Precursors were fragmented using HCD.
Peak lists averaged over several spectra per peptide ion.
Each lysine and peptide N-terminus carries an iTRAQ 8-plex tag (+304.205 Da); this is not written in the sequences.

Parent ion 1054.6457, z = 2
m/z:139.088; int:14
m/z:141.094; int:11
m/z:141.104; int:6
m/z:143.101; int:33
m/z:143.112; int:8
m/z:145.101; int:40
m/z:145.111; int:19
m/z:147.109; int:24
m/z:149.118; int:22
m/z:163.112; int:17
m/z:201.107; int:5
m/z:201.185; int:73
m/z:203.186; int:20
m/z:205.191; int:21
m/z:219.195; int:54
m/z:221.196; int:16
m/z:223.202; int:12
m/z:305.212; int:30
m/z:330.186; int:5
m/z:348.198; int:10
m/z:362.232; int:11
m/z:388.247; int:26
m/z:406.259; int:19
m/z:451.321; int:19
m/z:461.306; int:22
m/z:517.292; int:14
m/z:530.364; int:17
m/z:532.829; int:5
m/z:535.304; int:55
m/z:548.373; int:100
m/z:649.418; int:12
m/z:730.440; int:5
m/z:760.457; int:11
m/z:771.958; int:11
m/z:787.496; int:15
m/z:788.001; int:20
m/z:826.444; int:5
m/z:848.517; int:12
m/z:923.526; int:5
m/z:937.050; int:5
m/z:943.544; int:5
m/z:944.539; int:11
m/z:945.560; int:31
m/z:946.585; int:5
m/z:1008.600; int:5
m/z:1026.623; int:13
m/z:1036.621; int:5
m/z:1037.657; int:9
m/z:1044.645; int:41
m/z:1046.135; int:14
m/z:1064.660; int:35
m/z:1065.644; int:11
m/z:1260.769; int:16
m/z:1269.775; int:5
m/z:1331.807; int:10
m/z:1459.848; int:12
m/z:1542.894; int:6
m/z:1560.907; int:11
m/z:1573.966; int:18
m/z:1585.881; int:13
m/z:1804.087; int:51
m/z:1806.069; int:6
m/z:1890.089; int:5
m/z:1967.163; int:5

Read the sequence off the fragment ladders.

The 2+ precursor at m/z 1054.6457 corresponds to a neutral mass of 2107.277 Da.

With water plus a proton (19.018) as the starting point, the y ladder from the C-terminus reads:
y1 451.321: +432.303 = K(+304.21)
y2 548.373: +97.052 = P
y3 649.418: +101.045 = T
y5 848.517: +199.099 = a gap, perhaps A + Q
y7 1044.645: +196.128 = a gap, perhaps P + V
What is left from the last y ion to MH+: 1063.64 = a gap, left open

b ions in order from the N-terminus, measured from a proton (1.007):
b1 406.259: +405.252 = T with the terminal +304.21
b2 535.304: +129.045 = E
b4 1064.660: +529.356 = a gap, perhaps K(+304.21) + P
b6 1260.769: +196.109 = a gap, perhaps P + V
b7 1331.807: +71.038 = A
b8 1459.848: +128.041 = Q
b9 1560.907: +101.059 = T
Subtract the last b ion from the whole peptide (MH+, less water): 529.37 = a gap, perhaps K(+304.21) + P

That gives TE<gap 529.356><gap 196.109>AQTPK; these steps do not settle the rest.

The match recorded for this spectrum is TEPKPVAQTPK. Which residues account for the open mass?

The gap of 529.356 is PK[+304.2054], calculated 529.353.
The gap of 196.109 is PV, calculated 196.121.
Peptide mass: 2107.277 Da (calculated).

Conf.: high
Ion assignments:
whole tag	305.21
b1	406.26
y1	451.32
b2-H2O	517.29
y2-H2O	530.36
b2	535.30
y2	548.37
y3	649.42
b8 2+	730.44
y4-NH3	760.46
b9-H2O 2+	771.96
y9 2+	787.50
y9 2+ iso1	788.00
y5	848.52
y7-H2O	1026.62
y7	1044.65
precursor-NH3 2+	1046.14
b4	1064.66
b6	1260.77
b7	1331.81
b8	1459.85
b9-H2O	1542.89
b9	1560.91
y9	1573.97